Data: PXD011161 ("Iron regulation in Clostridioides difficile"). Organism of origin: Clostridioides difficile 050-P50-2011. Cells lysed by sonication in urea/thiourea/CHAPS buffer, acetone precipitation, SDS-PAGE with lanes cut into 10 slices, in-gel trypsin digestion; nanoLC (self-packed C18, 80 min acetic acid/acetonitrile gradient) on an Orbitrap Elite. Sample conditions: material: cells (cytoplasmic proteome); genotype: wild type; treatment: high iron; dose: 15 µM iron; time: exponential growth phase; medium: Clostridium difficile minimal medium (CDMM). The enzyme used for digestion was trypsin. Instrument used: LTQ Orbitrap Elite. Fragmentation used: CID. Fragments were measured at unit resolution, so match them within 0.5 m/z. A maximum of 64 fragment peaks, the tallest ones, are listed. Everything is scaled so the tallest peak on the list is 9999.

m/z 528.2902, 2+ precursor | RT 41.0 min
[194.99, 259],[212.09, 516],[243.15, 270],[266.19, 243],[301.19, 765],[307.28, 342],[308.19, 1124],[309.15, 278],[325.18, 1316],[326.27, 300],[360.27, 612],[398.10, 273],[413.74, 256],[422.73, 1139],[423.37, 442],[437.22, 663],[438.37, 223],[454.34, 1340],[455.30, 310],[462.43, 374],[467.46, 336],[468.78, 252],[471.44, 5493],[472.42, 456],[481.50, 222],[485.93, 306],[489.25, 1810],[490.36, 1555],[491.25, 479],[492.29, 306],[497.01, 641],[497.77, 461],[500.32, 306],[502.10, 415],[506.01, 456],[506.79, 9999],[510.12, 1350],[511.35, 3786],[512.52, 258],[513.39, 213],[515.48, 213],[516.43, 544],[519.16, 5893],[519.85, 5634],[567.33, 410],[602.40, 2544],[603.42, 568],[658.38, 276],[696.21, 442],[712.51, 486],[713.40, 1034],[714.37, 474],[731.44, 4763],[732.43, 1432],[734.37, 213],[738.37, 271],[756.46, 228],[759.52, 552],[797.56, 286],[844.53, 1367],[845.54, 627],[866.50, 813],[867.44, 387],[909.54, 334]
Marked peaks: {"360.27": "y3", "489.25": "y4", "602.40": "y5", "731.44": "y6", "844.53": "y7", "422.73": "y7²⁺", "471.44": "y8²⁺", "212.09": "b2", "325.18": "b3", "454.34": "b4", "567.33": "b5", "909.54": "b8", "713.40": "y6-H2O", "307.28": "b3-H2O", "308.19": "b3-NH3", "437.22": "b4-NH3", "519.16": "p-H2O²⁺", "438.37": "b4-NH3 M+1", "455.30": "b4 M+1", "603.42": "y5 M+1", "732.43": "y6 M+1", "845.54": "y7 M+1"}
ID: NPIELENVK (confidence 99%)
Formula: C46H78N12O16; Precursor mass error: -0.0 ppm; Share of listed intensity explained: 48%; Cleavages seen: 7 of 8; Precursor neutral mass: 1054.566 Da; Residues the ladder does not order: N7-V8